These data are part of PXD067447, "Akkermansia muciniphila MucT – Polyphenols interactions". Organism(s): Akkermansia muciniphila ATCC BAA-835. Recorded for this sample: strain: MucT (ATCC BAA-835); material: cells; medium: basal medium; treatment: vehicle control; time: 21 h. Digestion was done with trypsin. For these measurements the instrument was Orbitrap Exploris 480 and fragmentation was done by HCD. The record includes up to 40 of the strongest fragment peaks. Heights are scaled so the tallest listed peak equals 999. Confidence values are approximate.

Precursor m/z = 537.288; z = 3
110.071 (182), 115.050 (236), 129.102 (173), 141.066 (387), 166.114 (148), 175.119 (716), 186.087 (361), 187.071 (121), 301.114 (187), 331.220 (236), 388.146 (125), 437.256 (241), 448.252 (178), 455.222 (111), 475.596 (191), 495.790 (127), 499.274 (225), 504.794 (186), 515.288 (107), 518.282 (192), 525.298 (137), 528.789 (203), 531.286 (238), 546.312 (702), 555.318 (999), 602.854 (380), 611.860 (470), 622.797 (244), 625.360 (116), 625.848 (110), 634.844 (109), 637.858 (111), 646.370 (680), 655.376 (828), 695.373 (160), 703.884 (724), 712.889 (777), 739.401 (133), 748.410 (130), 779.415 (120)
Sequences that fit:
1) GGADSITLHVRGDRR 99%
Backbone bonds with an ion: 10 of 14 | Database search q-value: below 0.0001 | From protein: Pyridoxine 5'-phosphate synthase (pdxJ, B2URE7) | Location: 41-55 | Protein's organism: Akkermansia muciniphila | Order taken from the database: H9-D13
Peak labels: 175.119: y1 +R, 331.220: y2 +R, 166.114: y2(2+), 448.252: y7(2+), 504.794: y8(2+) +L, 555.318: y9(2+) +T, 611.860: y10(2+) +I, 655.376: y11(2+) +S, 712.889: y12(2+) +D, 475.596: y12(3+), 748.410: y13(2+) +A, 499.274: y13(3+), 518.282: y14(3+) +G, 115.050: b2 +GG, 186.087: b3 +A, 301.114: b4 +D, 388.146: b5 +S, 495.790: y8-18(2+), 546.312: y9-18(2+), 602.854: y10-18(2+), 646.370: y11-18(2+), 703.884: y12-18(2+), 739.401: y13-18(2+), 531.286: precursor-18(3+), 187.071: int AD, 110.071: imm. H